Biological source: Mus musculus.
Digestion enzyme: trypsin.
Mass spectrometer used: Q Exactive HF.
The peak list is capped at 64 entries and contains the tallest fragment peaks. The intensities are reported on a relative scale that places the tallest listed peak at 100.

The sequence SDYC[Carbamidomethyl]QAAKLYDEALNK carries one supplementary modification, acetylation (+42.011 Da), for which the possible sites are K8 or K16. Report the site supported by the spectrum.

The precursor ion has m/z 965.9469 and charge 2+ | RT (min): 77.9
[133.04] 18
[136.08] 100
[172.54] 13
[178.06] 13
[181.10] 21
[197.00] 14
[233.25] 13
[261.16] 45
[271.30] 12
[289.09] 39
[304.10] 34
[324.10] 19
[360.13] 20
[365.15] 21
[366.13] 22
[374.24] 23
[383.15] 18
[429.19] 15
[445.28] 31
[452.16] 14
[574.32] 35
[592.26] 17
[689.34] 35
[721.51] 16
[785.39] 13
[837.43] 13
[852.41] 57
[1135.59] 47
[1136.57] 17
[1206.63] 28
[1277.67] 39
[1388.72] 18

The peptide is SDYC[Carbamidomethyl]QAAK[Acetyl]LYDEALNK; the site is K8. The fragment evidence, y2 at 261.16, y5 at 574.32 and y7 at 852.41, agrees with K8 but not with K16.

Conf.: confident, 99%
Explained peaks:
  261.16 y2 +NK
  374.24 y3 +L
  445.28 y4 +A
  574.32 y5 +E
  689.34 y6 +D
  852.41 y7 +Y
  1135.59 y9 +K[Acetyl]L
  1206.63 y10 +A
  1277.67 y11 +A
  366.13 b3 +SDY
  1388.72 y12-NH3
  289.09 internal C[Carbamidomethyl]Q
  324.10 internal YC[Carbamidomethyl]
  360.13 internal C[Carbamidomethyl]QA
  452.16 internal YC[Carbamidomethyl]Q
  133.04 imm. C(cam)
  136.08 imm. Y